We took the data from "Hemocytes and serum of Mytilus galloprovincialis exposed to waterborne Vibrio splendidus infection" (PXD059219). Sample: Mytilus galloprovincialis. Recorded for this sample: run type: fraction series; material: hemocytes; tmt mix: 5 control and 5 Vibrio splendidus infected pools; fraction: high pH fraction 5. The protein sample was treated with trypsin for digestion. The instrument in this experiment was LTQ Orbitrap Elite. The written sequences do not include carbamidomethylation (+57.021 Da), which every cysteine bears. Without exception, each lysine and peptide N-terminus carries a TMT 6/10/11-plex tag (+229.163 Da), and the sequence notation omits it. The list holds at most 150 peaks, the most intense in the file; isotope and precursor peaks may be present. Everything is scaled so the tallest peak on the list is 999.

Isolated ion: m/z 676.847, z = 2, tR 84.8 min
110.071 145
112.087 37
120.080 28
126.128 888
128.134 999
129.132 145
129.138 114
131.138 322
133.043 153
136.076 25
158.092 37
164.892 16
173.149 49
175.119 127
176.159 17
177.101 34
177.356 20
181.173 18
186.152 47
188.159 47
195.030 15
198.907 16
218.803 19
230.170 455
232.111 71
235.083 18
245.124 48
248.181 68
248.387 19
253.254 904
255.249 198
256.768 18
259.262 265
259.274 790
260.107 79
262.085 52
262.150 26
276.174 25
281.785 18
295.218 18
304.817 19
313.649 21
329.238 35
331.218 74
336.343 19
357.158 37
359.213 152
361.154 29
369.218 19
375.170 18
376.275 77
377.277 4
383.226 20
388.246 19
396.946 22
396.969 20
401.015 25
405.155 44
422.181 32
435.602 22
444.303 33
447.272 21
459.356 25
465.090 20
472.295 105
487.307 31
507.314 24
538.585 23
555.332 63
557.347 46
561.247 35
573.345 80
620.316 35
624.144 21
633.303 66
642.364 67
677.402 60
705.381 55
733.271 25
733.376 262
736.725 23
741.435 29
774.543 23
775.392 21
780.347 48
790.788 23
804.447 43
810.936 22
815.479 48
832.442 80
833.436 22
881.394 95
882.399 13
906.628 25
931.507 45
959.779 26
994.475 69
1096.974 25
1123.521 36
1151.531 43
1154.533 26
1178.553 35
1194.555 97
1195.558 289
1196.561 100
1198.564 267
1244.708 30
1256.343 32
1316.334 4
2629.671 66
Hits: {"ELTCVVCSR": "confident"}
Formula: C52[13C]4H98N15[15N]O18S2
Explained intensity: 48%
Cleavages seen: 8 of 8
Protein match: Short-chain collagen C4-like (MGAL_10B071522, A0A8B6FWC5)
Species: Mytilus galloprovincialis
Precursor neutral mass: 1351.679 Da
Order taken from the database: none
Marked peaks: reporter (128.134) | reporter (126.128) | intact tag (230.170) | reporter (131.138) | b4 (733.376) | imm. C(cam) (133.043) | b1 (359.213) | reporter (129.132) | y1 (175.119) | reporter (129.138) | b2 (472.295) | y7 (881.394) | b5 (832.442) | b3 (573.345) | a1 (331.218) | y8 (994.475) | b3-18 (555.332) | a4 (705.381) | y2-17 (245.124) | y6 (780.347) | b6 (931.507) | y3-17 (405.155) | a5 (804.447) | imm. R-17 (112.087) | y1-17 (158.092) | int. LTC-18 (357.158) | y5 (620.316) | a2 (444.303) | y3 (422.181) | int. TCV (361.154) | y2 (262.150) | int. LTC (375.170) | y7 13C (882.399)